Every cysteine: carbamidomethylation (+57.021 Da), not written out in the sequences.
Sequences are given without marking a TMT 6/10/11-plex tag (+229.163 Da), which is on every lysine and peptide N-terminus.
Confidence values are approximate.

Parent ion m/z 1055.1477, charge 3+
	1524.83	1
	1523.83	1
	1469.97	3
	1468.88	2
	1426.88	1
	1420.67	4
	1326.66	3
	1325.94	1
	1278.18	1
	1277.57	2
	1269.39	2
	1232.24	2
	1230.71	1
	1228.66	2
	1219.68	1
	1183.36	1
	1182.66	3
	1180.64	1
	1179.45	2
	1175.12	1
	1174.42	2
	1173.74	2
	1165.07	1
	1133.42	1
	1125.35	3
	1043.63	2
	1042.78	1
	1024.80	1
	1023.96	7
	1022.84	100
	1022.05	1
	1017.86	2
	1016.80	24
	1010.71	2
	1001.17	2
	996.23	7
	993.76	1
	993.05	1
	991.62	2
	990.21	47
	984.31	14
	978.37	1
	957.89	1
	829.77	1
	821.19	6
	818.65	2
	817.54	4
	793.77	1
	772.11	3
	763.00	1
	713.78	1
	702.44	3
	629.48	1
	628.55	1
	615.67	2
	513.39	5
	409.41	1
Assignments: {"513.39": "y2 +HK", "821.19": "y9 2+", "702.44": "b2 +KD", "817.54": "b3 +D", "984.31": "b4 +S(ph)", "772.11": "y9-H3PO4 2+", "1125.35": "y15-H3PO4 2+", "1182.66": "y16-H3PO4 2+", "1022.84": "prec-H3PO4 3+", "818.65": "b3 M+1"}
Top candidate: KDDS(ph)HSAEDS(ph)EDEKDDHK, 75%; else KDDSHS(ph)AEDS(ph)EDEKDDHK, 25%
The site of the modification is ambiguous.
Species: Mus musculus

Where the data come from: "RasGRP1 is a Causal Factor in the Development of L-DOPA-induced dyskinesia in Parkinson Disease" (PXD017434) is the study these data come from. Organism(s): Mus musculus. Recorded for this sample: material: striatum; treatment: L-DOPA; extract: phosphopeptide enrichment (Fe-NTA). Enzyme used for proteolysis: trypsin. Acquisition: CID on Orbitrap Fusion. Expect fragment mass errors of up to 0.5 m/z.